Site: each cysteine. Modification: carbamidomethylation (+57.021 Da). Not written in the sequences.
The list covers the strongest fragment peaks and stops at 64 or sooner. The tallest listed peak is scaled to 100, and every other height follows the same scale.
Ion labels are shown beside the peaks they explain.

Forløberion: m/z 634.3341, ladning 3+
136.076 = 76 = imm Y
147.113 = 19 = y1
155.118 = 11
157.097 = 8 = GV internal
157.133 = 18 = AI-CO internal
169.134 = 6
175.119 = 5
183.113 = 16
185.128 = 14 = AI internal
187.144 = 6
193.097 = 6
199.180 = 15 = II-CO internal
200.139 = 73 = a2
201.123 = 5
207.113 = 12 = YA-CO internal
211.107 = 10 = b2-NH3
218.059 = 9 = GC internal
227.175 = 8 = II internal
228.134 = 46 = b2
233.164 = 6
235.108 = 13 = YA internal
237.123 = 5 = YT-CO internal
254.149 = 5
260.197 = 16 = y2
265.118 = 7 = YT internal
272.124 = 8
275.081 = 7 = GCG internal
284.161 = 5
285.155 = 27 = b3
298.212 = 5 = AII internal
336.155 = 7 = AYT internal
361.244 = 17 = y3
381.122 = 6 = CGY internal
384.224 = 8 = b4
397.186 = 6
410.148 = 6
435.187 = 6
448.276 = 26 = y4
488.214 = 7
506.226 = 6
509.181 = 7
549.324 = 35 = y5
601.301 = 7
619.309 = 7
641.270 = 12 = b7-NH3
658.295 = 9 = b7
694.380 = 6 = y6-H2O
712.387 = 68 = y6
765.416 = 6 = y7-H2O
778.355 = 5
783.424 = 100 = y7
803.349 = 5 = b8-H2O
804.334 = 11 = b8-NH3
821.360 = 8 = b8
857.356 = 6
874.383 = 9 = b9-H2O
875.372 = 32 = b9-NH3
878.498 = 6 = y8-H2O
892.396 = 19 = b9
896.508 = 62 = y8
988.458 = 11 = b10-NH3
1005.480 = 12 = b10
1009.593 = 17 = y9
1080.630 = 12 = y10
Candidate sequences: {"NLGVGCGYAIIAYTSTLK": "99%"}
PTMs: only the fixed ones; Molecular formula: C85H137N21O26S; Theoretical neutral mass: 1899.9764 Da; Mass error: +2.1 ppm; Matched intensity: 86%; Cleavages seen: 14 of 17; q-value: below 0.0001; Source protein: Adenylosuccinate lyase (purB, B6EIL0); Taxon: Aliivibrio salmonicida

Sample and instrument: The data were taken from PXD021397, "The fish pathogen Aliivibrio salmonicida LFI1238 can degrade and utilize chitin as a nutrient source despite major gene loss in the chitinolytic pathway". Organism of origin: Aliivibrio salmonicida LFI1238. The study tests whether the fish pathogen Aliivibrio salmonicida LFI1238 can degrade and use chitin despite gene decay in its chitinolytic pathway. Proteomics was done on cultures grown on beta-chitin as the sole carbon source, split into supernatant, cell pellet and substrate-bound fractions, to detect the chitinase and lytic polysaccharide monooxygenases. Conditions of this sample: strain: LFI1238; medium: minimal medium with 1% beta-chitin as sole carbon source; time: mid-exponential phase. Protease: trypsin. Instrument used: Q Exactive. Fragmentation used: HCD.